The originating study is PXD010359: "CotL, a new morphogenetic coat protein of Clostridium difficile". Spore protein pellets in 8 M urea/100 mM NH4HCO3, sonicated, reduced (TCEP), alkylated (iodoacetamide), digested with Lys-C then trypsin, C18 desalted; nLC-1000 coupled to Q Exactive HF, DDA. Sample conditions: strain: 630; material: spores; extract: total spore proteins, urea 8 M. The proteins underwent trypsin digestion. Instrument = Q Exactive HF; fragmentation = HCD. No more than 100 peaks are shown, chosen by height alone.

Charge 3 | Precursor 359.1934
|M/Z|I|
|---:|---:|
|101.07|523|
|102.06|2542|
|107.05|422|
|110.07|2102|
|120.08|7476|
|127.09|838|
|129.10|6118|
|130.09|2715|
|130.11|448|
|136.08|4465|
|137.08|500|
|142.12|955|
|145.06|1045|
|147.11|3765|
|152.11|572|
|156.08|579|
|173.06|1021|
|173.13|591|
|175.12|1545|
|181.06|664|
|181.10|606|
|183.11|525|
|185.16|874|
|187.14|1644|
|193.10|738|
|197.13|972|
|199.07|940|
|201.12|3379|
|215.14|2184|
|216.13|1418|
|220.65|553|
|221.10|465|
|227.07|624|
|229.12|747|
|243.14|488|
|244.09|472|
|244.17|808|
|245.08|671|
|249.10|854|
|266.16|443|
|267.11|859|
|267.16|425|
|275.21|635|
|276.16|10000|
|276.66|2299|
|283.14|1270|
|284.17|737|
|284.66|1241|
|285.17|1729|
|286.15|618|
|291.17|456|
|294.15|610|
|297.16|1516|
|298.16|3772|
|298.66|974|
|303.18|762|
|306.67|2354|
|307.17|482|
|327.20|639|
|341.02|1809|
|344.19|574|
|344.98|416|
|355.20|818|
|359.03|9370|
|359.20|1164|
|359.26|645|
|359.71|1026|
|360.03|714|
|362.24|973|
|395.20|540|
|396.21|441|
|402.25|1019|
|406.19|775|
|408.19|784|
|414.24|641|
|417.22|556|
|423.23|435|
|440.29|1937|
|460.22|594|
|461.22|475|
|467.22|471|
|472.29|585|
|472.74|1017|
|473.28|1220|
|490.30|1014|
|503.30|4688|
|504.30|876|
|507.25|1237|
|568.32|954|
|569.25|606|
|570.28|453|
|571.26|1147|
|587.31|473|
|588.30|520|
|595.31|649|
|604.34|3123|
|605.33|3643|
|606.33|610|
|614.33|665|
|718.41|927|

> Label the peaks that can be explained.
147.11: y1 | 275.21: y2 | 362.24: y3 | 490.30: y4 | 605.33: y5 | 718.41: y6 | 417.22: y7 2+ | 243.14: b2 | 129.10: y1-H2O | 130.09: y1-NH3 | 472.29: y4-H2O | 587.31: y5-H2O | 588.30: y5-NH3 | 472.74: y8-H2O 2+ | 215.14: a2 | 101.07: Q immonium | 102.06: E immonium | 130.11: y1-H2O isotope | 606.33: y5 isotope

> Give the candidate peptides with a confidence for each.
IEDLDQSKK
Match confidence: secure

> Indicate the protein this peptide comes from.
Protein-arginine kinase (mcsB, Q18CB0), residues 58 to 66.

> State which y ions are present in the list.
y1, y2, y3, y4, y5, y6 and y7.